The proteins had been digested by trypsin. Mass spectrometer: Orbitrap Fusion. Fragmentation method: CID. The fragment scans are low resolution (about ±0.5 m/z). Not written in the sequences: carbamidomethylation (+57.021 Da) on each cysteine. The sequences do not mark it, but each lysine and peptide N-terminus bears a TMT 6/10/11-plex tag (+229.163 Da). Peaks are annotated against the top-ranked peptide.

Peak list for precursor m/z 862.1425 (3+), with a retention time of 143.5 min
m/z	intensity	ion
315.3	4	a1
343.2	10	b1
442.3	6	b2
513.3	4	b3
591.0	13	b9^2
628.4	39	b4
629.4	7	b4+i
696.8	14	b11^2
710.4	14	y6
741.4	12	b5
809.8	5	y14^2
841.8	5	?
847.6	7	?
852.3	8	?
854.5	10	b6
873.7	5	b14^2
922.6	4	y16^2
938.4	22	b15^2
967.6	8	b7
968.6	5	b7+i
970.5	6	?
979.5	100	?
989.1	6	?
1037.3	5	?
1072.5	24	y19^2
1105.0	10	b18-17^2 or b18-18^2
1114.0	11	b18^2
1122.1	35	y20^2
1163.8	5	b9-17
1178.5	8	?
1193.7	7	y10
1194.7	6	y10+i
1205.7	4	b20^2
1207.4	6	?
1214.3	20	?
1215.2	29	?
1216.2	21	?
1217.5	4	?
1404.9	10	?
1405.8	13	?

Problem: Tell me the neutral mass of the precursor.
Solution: By the relation M = (m/z − 1.00728) × 3, M is 2583.406 Da.

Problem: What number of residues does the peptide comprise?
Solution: A total of 21 residues.

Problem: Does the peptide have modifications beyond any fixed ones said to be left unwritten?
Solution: No.

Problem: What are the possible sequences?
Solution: LVADLLLGRPNPWAETYSPSR (prob. 99%)